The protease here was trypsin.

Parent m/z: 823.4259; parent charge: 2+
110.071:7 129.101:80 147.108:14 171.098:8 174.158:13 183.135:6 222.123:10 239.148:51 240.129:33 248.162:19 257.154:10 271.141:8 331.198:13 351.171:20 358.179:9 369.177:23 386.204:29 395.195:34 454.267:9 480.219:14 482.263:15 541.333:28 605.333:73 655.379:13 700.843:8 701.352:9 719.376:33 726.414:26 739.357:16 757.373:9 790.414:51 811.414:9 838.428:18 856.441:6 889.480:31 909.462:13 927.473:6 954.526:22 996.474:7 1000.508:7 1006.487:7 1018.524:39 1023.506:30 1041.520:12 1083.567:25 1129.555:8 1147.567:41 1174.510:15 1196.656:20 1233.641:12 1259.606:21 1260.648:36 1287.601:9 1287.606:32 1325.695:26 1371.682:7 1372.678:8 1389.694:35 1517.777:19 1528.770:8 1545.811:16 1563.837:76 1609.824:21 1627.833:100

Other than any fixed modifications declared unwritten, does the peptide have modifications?
Yes, specifically oxidation on M12.

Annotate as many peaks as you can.
248.162 y2 | 395.195 y3 | 605.333 y5 | 719.376 y6 | 790.414 y7 | 889.480 y8 | 1018.524 y9 | 1147.567 y10 | 1260.648 y11 | 1389.694 y12 | 1517.777 y13 | 386.204 b3 | 757.373 b6 | 856.441 b7 | 927.473 b8 | 1041.520 b9 | 129.101 y1-H2O | 331.198 y3-CH4SO | 541.333 y5-CH4SO | 655.379 y6-CH4SO | 726.414 y7-CH4SO | 954.526 y9-CH4SO | 1000.508 y9-H2O | 1083.567 y10-CH4SO | 1129.555 y10-H2O | 1196.656 y11-CH4SO | 1325.695 y12-CH4SO | 1371.682 y12-H2O | 1372.678 y12-NH3 | 239.148 b2-H2O | 369.177 b3-NH3 | 482.263 b4-NH3 | 739.357 b6-H2O | 838.428 b7-H2O | 909.462 b8-H2O | 1023.506 b9-H2O | 1233.641 b11-H2O | 358.179 int. PIM[Oxidation]

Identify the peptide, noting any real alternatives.
* QKELEEVANPIM[Oxidation]TK (99%)

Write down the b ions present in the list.
b3, b6, b7, b8 and b9.

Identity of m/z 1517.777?
Ion y13 is the peak at m/z 1517.777: the last 13 residues (KELEEVANPIMTK), charge 1+.

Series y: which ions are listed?
y2, y3, y5, y6, y7, y8, y9, y10, y11, y12 and y13.

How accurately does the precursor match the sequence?
Expected m/z 823.4269; deviation -1.2 ppm.